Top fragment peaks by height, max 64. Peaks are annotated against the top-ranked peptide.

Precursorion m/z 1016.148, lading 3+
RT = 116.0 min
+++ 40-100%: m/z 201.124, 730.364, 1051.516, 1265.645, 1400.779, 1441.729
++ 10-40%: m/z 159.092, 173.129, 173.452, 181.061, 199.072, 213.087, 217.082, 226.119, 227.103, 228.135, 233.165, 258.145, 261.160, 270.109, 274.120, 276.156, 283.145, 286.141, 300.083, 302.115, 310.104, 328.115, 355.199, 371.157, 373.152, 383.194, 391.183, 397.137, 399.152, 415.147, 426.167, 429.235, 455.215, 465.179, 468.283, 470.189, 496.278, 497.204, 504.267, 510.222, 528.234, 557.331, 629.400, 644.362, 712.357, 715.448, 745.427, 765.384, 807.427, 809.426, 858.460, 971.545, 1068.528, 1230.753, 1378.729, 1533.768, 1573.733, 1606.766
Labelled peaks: y2 = 276.156, y3 = 391.183, y4 = 504.267, y6 = 730.364, y7 = 858.460, y8 = 971.545, y13 = 1606.766, b2 = 217.082, y2-H2O = 258.145, y6-H2O = 712.357, b2-H2O = 199.072, b3-H2O = 328.115, b4-H2O = 415.147, b5-H2O = 528.234, int. KPE = 355.199, int. ADW = 373.152, int. PELD = 455.215, int. DWY = 465.179, int. LKPE = 468.283, immonium W = 159.092
Interpretation: ESESIFLADWYVNNDEYLKPELDEK
Conf.: fairly confident
Close rivals: -
Mods: none | Formula: C138H200N30O48 | Calculated monoisotopic mass: 3045.4131 Da | Cleavages seen: 8 of 24 | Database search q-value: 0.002 | Protein: Isoleucine--tRNA ligase (ileS, Q8RH47) | Residues: 788-812 | Precursor neutral mass: 3045.422 Da | Residues the ladder does not order: E1-S2, E3-V12, N13-Y17, P20-E21, E24-K25
Probably mixed in: GITPDGIIPDFVYSPEIAK (2+), giving y5 = 557.331, y6 = 644.362, y7 = 807.427, y11 = 1265.645, y12 = 1378.729

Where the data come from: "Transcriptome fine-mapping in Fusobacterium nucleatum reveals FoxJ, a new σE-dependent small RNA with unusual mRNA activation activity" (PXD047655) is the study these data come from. Source species: Fusobacterium nucleatum subsp. nucleatum ATCC 23726. Conditions of this sample: strain: ATCC 23726; material: cells; genome: NZ_CP028109.1. The digesting enzyme was trypsin. Tandem mass spectra were obtained on Orbitrap Fusion by means of HCD fragmentation.